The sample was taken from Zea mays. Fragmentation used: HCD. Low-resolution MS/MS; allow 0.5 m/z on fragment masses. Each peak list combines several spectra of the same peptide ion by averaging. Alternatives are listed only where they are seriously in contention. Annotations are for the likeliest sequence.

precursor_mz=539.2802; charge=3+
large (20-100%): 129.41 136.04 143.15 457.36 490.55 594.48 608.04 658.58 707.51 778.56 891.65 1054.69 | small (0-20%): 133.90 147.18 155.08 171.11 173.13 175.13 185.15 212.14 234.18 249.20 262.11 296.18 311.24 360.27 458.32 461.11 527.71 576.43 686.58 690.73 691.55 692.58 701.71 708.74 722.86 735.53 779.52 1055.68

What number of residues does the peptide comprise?
A total of 15 residues.

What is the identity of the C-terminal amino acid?
The residue is lysine (K).

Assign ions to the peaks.
y1 +K = 147.18, y3 +NV = 360.27, y4 +P = 457.36, y5 +H = 594.48, y6 +L = 707.51, y7 +A = 778.56, y8 +L = 891.65, y9 +Y = 1054.69, y9 2+ = 527.71, y10 2+ +C(cam) = 608.04, y11 2+ +T = 658.58, y5-H2O = 576.43, b14 2+ or y13-H2O 2+ = 735.53, imm. Y = 136.04, y4 13C = 458.32, y7 13C = 779.52, y9 13C = 1055.68

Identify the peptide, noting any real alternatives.
- GAATTC(cam)YLALHPNVK (near certain, 99%)

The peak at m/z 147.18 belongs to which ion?
Ion y1 is the peak at m/z 147.18: the last residue (K), charge 1+.

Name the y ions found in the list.
y1, y3, y4, y5, y6, y7, y8, y9, y10 and y11.